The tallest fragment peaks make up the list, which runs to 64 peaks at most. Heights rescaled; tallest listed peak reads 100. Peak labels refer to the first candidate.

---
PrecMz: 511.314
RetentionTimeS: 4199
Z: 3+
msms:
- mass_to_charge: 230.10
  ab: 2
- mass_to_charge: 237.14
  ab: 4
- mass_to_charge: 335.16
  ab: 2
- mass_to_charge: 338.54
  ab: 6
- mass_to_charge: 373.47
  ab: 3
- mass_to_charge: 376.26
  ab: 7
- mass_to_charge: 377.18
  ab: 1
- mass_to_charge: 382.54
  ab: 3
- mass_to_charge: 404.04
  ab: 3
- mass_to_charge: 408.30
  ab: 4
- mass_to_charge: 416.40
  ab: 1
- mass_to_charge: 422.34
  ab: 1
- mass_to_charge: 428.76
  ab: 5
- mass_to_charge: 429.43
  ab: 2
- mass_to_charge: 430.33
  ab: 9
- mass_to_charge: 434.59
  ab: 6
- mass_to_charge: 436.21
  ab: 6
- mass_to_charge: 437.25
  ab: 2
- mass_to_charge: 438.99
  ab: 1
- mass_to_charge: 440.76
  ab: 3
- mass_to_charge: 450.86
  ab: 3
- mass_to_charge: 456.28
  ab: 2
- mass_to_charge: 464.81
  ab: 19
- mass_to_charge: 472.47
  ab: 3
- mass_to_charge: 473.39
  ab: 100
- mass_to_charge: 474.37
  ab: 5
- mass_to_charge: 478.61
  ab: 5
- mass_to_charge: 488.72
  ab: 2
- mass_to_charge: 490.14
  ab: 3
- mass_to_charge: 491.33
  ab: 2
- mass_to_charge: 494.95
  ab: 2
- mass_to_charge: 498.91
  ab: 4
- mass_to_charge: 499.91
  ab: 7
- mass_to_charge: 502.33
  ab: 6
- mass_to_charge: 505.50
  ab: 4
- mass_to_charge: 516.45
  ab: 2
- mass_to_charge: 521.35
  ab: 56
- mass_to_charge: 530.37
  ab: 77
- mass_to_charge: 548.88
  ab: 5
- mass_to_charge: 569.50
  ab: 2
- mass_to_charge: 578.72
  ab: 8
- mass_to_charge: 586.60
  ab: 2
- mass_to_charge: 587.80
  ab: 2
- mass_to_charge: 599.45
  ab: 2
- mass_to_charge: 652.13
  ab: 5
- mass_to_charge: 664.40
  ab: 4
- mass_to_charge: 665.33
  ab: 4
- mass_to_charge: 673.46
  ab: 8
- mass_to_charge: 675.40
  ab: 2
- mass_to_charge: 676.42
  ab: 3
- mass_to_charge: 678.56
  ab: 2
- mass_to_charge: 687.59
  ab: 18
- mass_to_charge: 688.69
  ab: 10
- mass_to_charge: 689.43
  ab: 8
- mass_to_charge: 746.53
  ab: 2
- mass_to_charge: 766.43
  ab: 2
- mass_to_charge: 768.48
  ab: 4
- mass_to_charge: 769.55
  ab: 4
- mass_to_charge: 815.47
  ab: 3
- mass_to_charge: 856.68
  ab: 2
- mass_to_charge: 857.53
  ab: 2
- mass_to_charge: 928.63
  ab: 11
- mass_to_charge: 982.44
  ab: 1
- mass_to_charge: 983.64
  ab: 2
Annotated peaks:
y1: 376.26
y1+i: 377.18
b5^2: 430.33
b6-H2O^2: 464.81
y2: 473.39
y2+i: 474.37
b7-H2O^2: 521.35
b7^2: 530.37
b8^2 or y8-H2O^2: 578.72
y3: 586.60
y8^2: 587.80
y4: 673.46
b4: 746.53
b6-H2O: 928.63
Candidate: K(+229.16)C(+57.02)DLISIPK(+229.16), 65%; (+229.16)-KC(+57.02)DLISIPK(+229.16), 5%; none of these, 30%
Positional isomers that this scan does not fully resolve.

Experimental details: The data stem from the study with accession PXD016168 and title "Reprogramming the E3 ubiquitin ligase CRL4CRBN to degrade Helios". Sample organism: Homo sapiens. Conditions of this sample: run type: fraction series; strain: Jurkat; material: cells; health: T-cell acute lymphoblastic leukemia cell line; time: 4 hours; tmt channels: vehicle (DMSO) x3, ALV1 1 µM, ALV2 1 µM; fraction: 11. For digestion, trypsin was used. Which instrument and fragmentation? Orbitrap Fusion Lumos and CID. Fragment masses are of low resolution, good to about 0.5 m/z.